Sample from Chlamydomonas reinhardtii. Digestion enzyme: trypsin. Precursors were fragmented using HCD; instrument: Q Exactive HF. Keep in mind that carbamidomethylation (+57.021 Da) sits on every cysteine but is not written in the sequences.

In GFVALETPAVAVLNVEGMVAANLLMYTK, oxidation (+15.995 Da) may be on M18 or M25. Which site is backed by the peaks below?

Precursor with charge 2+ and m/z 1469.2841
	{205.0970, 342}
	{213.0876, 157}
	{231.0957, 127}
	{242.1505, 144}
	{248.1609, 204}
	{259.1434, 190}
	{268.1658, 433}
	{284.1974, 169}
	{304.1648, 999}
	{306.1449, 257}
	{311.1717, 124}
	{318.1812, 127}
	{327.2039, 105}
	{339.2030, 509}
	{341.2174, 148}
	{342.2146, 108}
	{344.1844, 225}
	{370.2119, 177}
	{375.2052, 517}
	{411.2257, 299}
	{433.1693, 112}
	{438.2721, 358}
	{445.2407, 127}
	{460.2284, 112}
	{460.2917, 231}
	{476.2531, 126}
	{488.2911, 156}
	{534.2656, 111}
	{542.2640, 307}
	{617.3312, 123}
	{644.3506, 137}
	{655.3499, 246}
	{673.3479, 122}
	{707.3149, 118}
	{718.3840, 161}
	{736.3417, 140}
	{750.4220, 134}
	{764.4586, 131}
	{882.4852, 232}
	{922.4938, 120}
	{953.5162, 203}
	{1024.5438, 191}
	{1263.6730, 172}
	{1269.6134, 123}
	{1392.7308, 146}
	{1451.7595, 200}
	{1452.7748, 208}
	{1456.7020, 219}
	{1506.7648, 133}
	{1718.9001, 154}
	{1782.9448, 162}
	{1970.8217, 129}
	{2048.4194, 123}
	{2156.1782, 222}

Modified at M18: GFVALETPAVAVLNVEGM(ox)VAANLLMYTK. With the modification on M18 there is a fit to y4+ at 542.2640, y5+ at 655.3499 and y7+ at 882.4852; with it on M25 there is not.

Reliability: 99%
Peak assignments:
248.16	y2+
411.23	y3+
542.26	y4+
655.35	y5+
882.49	y7+
953.52	y8+
1024.54	y9+
1456.70	y13+
1782.94	y16+
205.10	b2+
304.16	b3+
375.21	b4+
488.29	b5+
617.33	b6+
718.38	b7+
750.42	y6-H2O+
1263.67	y12-CH4SO+
1392.73	y13-CH4SO+
2156.18	y21-CH4SO+
460.29	a5+
242.15	internal-AVA
268.17	internal-PAV
284.20	internal-VAL
318.18	internal-FVA
327.20	internal-VLN
339.20	internal-PAVA
341.22	internal-NLL
344.18	internal-LET
370.21	internal-AANL
438.27	internal-PAVAV